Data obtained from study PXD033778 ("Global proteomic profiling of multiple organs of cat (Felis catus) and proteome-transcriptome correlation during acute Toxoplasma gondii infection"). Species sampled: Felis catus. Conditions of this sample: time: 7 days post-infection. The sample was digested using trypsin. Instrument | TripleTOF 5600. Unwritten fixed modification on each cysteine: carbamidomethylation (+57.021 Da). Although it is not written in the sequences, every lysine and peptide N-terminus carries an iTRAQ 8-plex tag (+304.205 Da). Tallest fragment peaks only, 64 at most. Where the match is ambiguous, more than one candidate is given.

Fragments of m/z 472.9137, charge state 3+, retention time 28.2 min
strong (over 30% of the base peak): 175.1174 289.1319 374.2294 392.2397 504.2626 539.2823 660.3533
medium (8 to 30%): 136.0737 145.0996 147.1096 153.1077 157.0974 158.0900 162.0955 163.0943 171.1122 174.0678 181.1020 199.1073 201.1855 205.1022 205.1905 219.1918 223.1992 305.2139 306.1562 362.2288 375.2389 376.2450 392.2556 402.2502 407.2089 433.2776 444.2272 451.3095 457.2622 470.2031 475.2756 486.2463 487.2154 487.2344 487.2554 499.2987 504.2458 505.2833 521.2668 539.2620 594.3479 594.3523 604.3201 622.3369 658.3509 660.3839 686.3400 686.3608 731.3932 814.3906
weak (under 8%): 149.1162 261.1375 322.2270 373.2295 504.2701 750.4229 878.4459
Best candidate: SM[Oxidation]FAGVPTMR
Estimated confidence: 99%
Competing matches: none
Modified residues: oxidation on M2
Matched intensity: 46%
Bonds covered: 8 of 9
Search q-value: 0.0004
Taxon: Felis catus
Order taken from the database: G5-V6
Ion assignments:
157.0974 internal-GV
158.0900 y(1)-NH3
171.1122 internal-PT-CO
175.1174 y(1)
199.1073 internal-PT
289.1319 y(2)-NH3
305.2139 cleaved tag
306.1562 y(2)
392.2397 b(1)
407.2089 y(3)
486.2463 y(4)-H2O
487.2344 y(4)-NH3
504.2458 y(9)-H2O(2+)
504.2626 y(4)
521.2668 b(2)-H2O
539.2823 b(2)
658.3509 a(3)
660.3533 y(6)
686.3400 b(3)
731.3932 y(7)
878.4459 y(8)